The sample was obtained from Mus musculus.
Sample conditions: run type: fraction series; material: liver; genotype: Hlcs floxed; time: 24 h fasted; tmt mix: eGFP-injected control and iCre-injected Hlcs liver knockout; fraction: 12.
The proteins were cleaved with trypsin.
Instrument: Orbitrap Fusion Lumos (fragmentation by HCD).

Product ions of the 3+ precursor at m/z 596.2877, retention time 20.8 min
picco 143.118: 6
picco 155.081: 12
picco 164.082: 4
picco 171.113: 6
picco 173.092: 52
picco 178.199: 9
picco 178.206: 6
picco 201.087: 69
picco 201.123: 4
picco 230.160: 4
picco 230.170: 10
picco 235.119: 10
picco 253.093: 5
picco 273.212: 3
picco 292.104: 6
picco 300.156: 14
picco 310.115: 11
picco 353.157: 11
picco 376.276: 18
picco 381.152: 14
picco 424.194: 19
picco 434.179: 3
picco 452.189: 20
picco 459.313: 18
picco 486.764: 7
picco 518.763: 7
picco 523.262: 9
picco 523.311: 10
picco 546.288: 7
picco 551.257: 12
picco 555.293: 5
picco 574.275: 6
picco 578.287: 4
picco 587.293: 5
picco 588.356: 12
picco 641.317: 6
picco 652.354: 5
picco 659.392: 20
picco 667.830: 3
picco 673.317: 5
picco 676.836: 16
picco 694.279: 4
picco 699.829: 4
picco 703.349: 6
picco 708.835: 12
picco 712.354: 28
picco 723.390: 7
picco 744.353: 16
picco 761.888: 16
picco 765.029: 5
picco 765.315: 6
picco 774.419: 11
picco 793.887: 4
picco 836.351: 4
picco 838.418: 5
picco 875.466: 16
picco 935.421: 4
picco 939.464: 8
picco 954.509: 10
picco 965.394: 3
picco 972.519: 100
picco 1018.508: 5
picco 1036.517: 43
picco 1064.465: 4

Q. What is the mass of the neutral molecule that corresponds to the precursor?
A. Computed: 1785.841 Da. Method: (m/z − 1.00728) × 3.

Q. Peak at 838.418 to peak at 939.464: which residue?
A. The gap equals 101.046 and corresponds to threonine (T), which has a residue mass of 101.048.

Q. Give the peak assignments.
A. y1 (376.28) | y2 (523.31) | y3 (652.35) | y4 (723.39) | y5 (838.42) | y6 (939.46) | y7 (1036.52) | y7^2 (518.76) | y8^2 (587.29) | y10^2 (673.32) | y11^2 (708.84) | y12^2 (744.35) | y13^2 (793.89) | b2 (201.09) | b3 (300.16) | b11 (1064.47) | y2-CH4SO (459.31) | y3-CH4SO (588.36) | y4-CH4SO (659.39) | y5-CH4SO (774.42) | y6-CH4SO (875.47) | y7-CH4SO (972.52) | y7-H2O (1018.51) | y7-CH4SO^2 (486.76) | y8-CH4SO^2 (555.29) | y8-H2O^2 (578.29) | y10-CH4SO^2 (641.32) | y11-CH4SO^2 (676.84) | y11-H2O^2 (699.83) | y12-CH4SO^2 (712.35) | y13-CH4SO^2 (761.89) | a2 (173.09) | internal-GDH (310.12) | internal-AGDH (381.15) | cleaved tag (230.17)

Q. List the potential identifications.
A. AEVAAGDHPTDAEM[Oxidation]K[TMT6plex] 99%